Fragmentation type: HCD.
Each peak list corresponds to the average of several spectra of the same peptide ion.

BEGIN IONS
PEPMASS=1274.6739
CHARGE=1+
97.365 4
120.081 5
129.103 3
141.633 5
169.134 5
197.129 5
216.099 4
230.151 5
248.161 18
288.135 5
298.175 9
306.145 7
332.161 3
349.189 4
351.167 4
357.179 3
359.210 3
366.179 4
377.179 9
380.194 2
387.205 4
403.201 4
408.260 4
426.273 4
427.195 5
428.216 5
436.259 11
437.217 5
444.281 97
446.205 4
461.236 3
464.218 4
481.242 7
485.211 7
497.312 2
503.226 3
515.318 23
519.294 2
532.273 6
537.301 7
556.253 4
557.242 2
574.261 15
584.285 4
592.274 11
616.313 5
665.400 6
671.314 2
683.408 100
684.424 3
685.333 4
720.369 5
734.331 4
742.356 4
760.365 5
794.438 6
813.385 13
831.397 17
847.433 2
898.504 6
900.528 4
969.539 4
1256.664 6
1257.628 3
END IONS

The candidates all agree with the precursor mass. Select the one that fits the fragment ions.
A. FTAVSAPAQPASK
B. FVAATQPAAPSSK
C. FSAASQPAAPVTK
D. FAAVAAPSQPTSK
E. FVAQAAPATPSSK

Answer: C, FSAASQPAAPVTK. b and y ions matched in the spectrum: 0 for A, 0 for B, 12 for C, 0 for D and 1 for E.

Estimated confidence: near certain, 99%
Marked peaks: [(120.081, "immonium F"), (129.103, "y1-H2O"), (169.134, "internal-PV-CO"), (197.129, "internal-PV"), (216.099, "internal-SQ"), (230.151, "y2-H2O"), (248.161, "y2"), (298.175, "internal-PVT"), (306.145, "b3"), (349.189, "a4"), (377.179, "b4"), (426.273, "y4-H2O"), (436.259, "internal-PAAPV"), (444.281, "y4"), (464.218, "b5"), (515.318, "y5"), (537.301, "internal-PAAPVT"), (574.261, "b6-H2O"), (592.274, "b6"), (665.400, "y7-H2O"), (671.314, "b7-H2O"), (683.408, "y7"), (742.356, "b8-H2O"), (760.365, "b8"), (794.438, "y8-NH3"), (813.385, "b9-H2O"), (831.397, "b9"), (898.504, "y9"), (969.539, "y10"), (1256.664, "parent-H2O"), (1257.628, "parent-NH3")]